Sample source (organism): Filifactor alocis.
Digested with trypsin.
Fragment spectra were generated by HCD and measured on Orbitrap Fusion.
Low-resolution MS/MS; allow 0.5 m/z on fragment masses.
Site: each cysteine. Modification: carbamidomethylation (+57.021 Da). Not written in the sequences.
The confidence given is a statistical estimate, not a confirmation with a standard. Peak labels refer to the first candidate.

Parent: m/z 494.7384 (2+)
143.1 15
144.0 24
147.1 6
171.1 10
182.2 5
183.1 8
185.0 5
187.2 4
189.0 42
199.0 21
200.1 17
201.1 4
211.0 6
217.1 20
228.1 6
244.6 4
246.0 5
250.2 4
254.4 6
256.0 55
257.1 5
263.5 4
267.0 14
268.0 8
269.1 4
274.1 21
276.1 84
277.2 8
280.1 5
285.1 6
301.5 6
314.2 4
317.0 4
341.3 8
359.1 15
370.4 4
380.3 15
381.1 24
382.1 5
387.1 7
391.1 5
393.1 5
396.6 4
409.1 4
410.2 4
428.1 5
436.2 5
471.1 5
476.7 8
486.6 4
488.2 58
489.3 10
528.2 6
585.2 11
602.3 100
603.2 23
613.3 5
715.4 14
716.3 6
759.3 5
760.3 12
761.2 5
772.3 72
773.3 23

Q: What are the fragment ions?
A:
y2 +TR	276.1
y3 +D	391.1
y4 +P	488.2
y4++	244.6
y5 +N	602.3
y6 +I	715.4
y7 +G	772.3
b2 +DT	217.1
b3 +G	274.1
b4 +I	387.1
y5-NH3	585.2
b2-H2O	199.0
b3-H2O	256.0
a2	189.0
a3	246.0
y4 M+1	489.3
y5 M+1	603.2
y6 M+1	716.3
y7 M+1	773.3

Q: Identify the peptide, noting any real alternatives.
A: DTGINPDTR (prob. 0.99)

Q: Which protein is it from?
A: Small ribosomal subunit protein uS13 (rpsM, D6GQ47), residues 36 to 44.